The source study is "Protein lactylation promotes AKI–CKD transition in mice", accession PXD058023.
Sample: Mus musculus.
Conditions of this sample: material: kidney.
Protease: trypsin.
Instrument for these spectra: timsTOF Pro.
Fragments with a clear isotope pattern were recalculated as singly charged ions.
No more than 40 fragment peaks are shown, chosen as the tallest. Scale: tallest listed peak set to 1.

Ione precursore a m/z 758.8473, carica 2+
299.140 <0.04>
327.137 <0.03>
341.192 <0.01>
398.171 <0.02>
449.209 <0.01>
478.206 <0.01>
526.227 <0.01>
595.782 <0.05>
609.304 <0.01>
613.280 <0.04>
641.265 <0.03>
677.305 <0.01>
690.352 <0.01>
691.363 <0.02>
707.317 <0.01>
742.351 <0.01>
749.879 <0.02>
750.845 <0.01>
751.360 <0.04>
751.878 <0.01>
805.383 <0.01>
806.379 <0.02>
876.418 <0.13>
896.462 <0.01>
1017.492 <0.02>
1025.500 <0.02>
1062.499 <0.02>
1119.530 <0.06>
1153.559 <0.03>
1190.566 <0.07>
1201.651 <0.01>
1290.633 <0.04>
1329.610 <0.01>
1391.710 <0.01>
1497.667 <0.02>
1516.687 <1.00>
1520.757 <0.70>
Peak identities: y3+ +HGK = 341.192, y5+ +K[Carboxymethyl]Y = 690.352, y6+ +D = 805.383, y7+ +A = 876.418, y8+ +W = 1062.499, y9+ +G = 1119.530, y10+ +A = 1190.566, y10++ = 595.782, y11++ +Y = 677.305, b2+ +YY = 327.137, b3+ +A = 398.171, b5+ +GW = 641.265, a2+ = 299.140, a5+ = 613.280, precursor+ = 1516.687
Suggested sequence: YYAGWADK[Carboxymethyl]YHGK
Probability correct: 70%
Other contenders: anything else, 30%